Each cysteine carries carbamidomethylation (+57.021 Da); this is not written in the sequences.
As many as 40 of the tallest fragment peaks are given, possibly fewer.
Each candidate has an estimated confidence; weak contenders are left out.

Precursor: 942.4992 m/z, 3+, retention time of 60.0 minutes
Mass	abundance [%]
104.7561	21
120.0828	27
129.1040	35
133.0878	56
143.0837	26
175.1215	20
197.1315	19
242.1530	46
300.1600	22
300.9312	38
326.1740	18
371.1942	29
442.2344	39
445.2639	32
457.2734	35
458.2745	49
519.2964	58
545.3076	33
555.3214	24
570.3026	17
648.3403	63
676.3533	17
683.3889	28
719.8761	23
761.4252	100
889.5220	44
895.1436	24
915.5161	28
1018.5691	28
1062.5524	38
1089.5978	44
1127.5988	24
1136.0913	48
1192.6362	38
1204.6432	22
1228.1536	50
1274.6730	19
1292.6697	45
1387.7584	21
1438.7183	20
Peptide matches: {"AAVEALFGRPDFISFDAEKLEGSLSR": "99%"}
Molecular formula: C127H197N33O40; Theoretical neutral mass: 2824.4396 Da; Precursor mass error: +12.8 ppm; Order not shown by the fragments: G8-R9, P10-D11, G22-S25
Peak annotations: 175.1215 = y1 | 519.2964 = y5 | 648.3403 = y6 | 761.4252 = y7 | 889.5220 = y8 | 445.2639 = y8 2+ | 1018.5691 = y9 | 1089.5978 = y10 | 545.3076 = y10 2+ | 1204.6432 = y11 | 676.3533 = y12 2+ | 719.8761 = y13 2+ | 1062.5524 = y19 2+ | 1136.0913 = y20 2+ | 1192.6362 = y21 2+ | 1228.1536 = y22 2+ | 1292.6697 = y23 2+ | 895.1436 = y24 3+ | 143.0837 = b2 | 242.1530 = b3 | 371.1942 = b4 | 442.2344 = b5 | 555.3214 = b6 | 915.5161 = b9 | 1127.5988 = b11 | 1274.6730 = b12 | 1387.7584 = b13 | 300.1600 = int(AVE) | 120.0828 = imm. F

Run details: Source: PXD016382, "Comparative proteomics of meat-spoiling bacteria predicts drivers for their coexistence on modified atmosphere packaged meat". Recorded for this sample: material: bacterial cells; medium: meat simulation medium; time: exponential growth phase. Protease for the digest: trypsin. Instrument: Q Exactive HF-X, HCD.